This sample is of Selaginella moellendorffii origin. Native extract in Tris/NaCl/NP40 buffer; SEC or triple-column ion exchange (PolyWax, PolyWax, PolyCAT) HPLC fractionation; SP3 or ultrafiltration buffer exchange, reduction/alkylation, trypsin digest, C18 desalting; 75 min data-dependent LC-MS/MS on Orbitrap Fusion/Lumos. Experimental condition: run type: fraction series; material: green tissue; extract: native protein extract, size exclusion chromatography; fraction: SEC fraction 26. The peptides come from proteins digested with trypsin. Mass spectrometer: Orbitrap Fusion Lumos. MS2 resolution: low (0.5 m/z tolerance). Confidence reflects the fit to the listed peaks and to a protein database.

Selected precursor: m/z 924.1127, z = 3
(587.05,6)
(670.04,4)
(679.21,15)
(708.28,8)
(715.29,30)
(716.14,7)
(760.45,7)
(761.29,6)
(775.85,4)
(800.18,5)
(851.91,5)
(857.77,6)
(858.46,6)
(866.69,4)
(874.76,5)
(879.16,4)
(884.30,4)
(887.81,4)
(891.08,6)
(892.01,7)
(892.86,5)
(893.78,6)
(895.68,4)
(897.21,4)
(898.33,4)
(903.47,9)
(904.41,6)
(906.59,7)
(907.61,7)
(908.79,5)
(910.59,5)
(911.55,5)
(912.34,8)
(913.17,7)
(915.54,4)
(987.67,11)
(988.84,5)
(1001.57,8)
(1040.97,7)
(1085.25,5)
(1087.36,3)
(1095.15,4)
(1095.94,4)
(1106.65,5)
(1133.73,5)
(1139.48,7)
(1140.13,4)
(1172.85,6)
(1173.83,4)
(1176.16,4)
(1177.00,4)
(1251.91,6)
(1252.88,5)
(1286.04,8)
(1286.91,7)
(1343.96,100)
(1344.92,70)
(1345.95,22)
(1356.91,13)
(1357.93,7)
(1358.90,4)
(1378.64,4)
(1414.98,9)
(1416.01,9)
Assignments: 1172.85 is y(10), 1356.91 is y(12) +PS, 679.21 is y(12)^2+, 1177.00 is y(20)^2+, 874.76 is b(8), 987.67 is b(9) +L, 1251.91 is b(11) +TY, 1414.98 is b(12) +Y, 708.28 is b(12)^2+, 800.18 is b(14)^2+ +PS, 1001.57 is y(8)-NH3, 988.84 is b(9) isotope, 1173.83 is y(10) isotope, 1252.88 is b(11) isotope, 1357.93 is y(12) isotope, 1416.01 is b(12) isotope
What it could be:
1. IAFSSDRPLTYYPSPGQQAMSYYK (prob. 90%)
Elemental formula: C127H184N30O38S
Calculated mass: 2769.3109 Da
Error: +2.0 ppm
Share of listed intensity explained: 21%
Observed mass: 2769.316 Da